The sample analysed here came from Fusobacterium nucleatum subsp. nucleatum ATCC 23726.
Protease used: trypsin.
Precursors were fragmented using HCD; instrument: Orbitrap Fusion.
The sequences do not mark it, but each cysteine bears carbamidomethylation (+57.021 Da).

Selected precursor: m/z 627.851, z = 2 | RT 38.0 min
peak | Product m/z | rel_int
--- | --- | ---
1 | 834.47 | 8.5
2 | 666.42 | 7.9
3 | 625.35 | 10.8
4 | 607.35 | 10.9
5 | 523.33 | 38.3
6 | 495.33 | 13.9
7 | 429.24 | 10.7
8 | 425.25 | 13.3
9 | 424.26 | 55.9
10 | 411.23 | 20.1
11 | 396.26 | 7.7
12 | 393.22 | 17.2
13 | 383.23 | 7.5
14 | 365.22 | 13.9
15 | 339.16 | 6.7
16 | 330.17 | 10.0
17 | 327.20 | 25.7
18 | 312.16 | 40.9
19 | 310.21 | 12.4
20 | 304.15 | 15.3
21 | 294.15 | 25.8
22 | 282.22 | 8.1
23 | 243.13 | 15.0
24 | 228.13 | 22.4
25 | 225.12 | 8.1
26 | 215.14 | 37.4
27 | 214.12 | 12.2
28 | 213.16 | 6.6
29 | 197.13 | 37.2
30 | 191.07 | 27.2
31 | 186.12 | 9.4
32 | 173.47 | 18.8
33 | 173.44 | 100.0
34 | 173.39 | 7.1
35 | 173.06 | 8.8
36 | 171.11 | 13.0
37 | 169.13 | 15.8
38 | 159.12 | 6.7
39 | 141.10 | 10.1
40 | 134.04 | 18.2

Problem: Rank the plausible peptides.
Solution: EISVPVINVLGD 0.99

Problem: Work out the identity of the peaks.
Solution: 134.04 y1 | 173.06 y2-18 | 191.07 y2 | 215.14 a2 | 225.12 b2-18 | 243.13 b2 | 304.15 y3 | 310.21 internal-PVI | 312.16 b3-18 | 327.20 internal-VIN | 330.17 b3 | 383.23 internal-SVPV | 411.23 b4-18 | 424.26 internal-PVIN | 429.24 b4 | 523.33 internal-PVINV | 607.35 b6-18 | 625.35 b6 | 834.47 b8-18

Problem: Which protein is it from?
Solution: Uncharacterized protein (HMPREF0397_0997, D5RCR2), residues 327 to 338.